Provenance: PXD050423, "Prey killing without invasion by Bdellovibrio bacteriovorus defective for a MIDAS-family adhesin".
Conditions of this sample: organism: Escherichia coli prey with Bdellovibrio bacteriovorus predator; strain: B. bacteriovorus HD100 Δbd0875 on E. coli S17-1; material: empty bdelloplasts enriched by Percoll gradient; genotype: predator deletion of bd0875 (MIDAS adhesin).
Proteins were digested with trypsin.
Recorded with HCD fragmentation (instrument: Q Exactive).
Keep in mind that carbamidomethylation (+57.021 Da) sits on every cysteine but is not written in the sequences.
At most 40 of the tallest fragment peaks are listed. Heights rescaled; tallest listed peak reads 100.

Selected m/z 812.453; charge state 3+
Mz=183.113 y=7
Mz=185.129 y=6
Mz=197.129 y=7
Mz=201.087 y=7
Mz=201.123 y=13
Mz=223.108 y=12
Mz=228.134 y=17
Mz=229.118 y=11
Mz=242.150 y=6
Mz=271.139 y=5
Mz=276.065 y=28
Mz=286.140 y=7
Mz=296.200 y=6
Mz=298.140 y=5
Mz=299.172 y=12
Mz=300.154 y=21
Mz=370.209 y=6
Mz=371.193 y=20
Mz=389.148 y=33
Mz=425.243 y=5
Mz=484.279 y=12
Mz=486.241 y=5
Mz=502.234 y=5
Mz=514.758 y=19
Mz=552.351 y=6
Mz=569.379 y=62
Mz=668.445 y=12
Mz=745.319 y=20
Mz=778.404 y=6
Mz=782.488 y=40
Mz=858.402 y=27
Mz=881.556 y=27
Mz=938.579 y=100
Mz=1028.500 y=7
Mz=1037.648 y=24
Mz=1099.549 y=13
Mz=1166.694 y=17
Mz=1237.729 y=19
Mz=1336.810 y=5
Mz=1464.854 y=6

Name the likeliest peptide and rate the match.
CDLIADGIIGAVAEVGVNVPVVVR
Certainty: 99%

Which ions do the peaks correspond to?
int. IA = 185.129, int. VP = 197.129, int. AE = 201.087, int. DL-28 = 201.123, int. GAV = 228.134, int. DL = 229.118, int. IGA = 242.150, int. GVN = 271.139, b2 = 276.065, int. DGI = 286.140, int. VPV = 296.200, int. GAVA = 299.172, int. IAD = 300.154, int. VGVN = 370.209, int. AVAE = 371.193, b3 = 389.148, b4 = 502.234, y5-17 = 552.351, y5 = 569.379, y6 = 668.445, b7 = 745.319, y7 = 782.488, b8 = 858.402, y8 = 881.556, y9 = 938.579, b10 = 1028.500, y10 = 1037.648, b11 = 1099.549, y11 = 1166.694, y12 = 1237.729, y15 = 1464.854

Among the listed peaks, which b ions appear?
b2, b3, b4, b7, b8, b10 and b11.

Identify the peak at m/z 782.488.
m/z 782.488 is labelled y7, which refers to the last 7 residues (NVPVVVR), charge 1+.

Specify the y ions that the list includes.
y5, y6, y7, y8, y9, y10, y11, y12 and y15.

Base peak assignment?
The ion observed at m/z 938.579 is y9. It represents the last 9 residues (GVNVPVVVR), charge 1+.